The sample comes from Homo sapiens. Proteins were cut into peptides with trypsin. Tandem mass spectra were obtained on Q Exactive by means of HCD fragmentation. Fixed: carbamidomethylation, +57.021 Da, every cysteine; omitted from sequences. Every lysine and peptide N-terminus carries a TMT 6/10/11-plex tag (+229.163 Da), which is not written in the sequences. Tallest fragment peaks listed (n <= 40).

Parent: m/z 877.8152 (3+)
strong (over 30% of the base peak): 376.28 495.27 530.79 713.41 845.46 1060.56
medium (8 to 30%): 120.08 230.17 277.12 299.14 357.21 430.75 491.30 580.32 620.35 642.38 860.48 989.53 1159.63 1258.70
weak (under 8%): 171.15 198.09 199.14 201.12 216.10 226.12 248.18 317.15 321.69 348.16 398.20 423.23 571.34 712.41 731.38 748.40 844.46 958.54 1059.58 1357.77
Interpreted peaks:
845.46  y5+
713.41  b5+
1060.56  b8+
376.28  y1+
1159.63  b9+
230.17  whole tag
989.53  b7+
277.12  internal-FE
120.08  F immonium
860.48  b6+
642.38  b4+
620.35  y3+
1258.70  b10+
491.30  y2+
299.14  internal-TNT-H2O
348.16  internal-AFE
571.34  b3+
958.54  y6+
423.23  y5++
216.10  internal-TN
748.40  y4+
1357.77  b11+
226.12  internal-PQ
198.09  internal-TN-H2O
1059.58  y7+
317.15  internal-TNT
201.12  internal-VT
731.38  y4-NH3+
199.14  internal-VV
171.15  internal-VV-CO
Interpretation: INNAAFEAVVVTNTIPQEDK (prob. 0.99)
Modifications: only the fixed ones
From protein: Ribose-phosphate pyrophosphokinase 2 (PRPS2, P11908)
Protein positions: 261-280
Observed mass: 2630.424 Da
Order not shown by the fragments: I1-N3, T12-N13